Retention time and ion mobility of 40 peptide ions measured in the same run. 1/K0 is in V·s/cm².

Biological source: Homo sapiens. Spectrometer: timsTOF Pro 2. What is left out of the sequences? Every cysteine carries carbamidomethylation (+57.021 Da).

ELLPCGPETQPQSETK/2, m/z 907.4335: 54.6 min, 1/K0 1.124
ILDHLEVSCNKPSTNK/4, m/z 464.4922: 41.4 min, 1/K0 0.851
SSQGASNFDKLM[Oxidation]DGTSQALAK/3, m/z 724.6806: 53.6 min, 1/K0 0.945
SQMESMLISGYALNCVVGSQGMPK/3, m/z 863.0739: 90.8 min, 1/K0 1.086
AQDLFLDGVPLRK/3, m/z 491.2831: 68.0 min, 1/K0 0.849
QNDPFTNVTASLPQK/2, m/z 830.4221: 67.4 min, 1/K0 1.091
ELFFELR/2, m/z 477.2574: 77.5 min, 1/K0 0.874
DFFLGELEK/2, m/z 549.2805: 81.0 min, 1/K0 0.908
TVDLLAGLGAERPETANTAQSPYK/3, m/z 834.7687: 72.4 min, 1/K0 1.083
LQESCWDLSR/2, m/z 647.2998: 55.1 min, 1/K0 0.959
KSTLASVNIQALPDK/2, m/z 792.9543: 58.0 min, 1/K0 1.099
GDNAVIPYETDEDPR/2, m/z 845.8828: 57.0 min, 1/K0 1.085
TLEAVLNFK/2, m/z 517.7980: 70.4 min, 1/K0 0.891
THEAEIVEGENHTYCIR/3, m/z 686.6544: 44.5 min, 1/K0 0.998
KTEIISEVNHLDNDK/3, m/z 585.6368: 46.3 min, 1/K0 0.893
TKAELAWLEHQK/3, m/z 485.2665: 46.3 min, 1/K0 0.824
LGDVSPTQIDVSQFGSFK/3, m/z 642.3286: 81.5 min, 1/K0 0.919
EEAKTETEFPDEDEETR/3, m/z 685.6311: 41.6 min, 1/K0 0.921
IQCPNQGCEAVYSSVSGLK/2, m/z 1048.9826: 61.5 min, 1/K0 1.217
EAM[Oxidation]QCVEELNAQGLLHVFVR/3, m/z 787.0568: 88.7 min, 1/K0 1.062
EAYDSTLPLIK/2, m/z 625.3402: 67.9 min, 1/K0 0.971
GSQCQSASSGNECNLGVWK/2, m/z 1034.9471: 52.5 min, 1/K0 1.166
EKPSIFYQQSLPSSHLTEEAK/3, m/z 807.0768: 59.7 min, 1/K0 0.974
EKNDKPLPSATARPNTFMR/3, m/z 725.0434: 41.5 min, 1/K0 1.012
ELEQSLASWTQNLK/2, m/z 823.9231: 79.9 min, 1/K0 1.097
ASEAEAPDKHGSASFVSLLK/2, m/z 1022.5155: 57.7 min, 1/K0 1.259
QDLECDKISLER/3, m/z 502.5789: 49.0 min, 1/K0 0.816
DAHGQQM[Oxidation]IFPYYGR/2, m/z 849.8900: 58.5 min, 1/K0 1.099
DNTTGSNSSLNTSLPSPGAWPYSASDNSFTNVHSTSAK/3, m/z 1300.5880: 78.4 min, 1/K0 1.177
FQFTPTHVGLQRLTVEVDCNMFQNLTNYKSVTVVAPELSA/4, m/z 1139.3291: 100.5 min, 1/K0 1.133
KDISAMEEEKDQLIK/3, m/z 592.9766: 50.2 min, 1/K0 0.914
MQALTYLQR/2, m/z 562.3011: 57.9 min, 1/K0 0.931
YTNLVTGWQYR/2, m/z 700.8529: 66.6 min, 1/K0 1.015
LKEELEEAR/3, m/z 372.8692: 31.0 min, 1/K0 0.768
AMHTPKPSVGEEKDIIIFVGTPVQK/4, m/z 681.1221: 67.3 min, 1/K0 0.996
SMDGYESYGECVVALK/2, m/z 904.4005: 70.1 min, 1/K0 1.154
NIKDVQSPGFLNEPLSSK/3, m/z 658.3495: 63.0 min, 1/K0 0.892
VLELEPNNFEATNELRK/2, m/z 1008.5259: 66.2 min, 1/K0 1.204
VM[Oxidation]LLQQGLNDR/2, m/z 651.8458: 55.8 min, 1/K0 0.995
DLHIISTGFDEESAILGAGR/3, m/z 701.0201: 87.4 min, 1/K0 0.920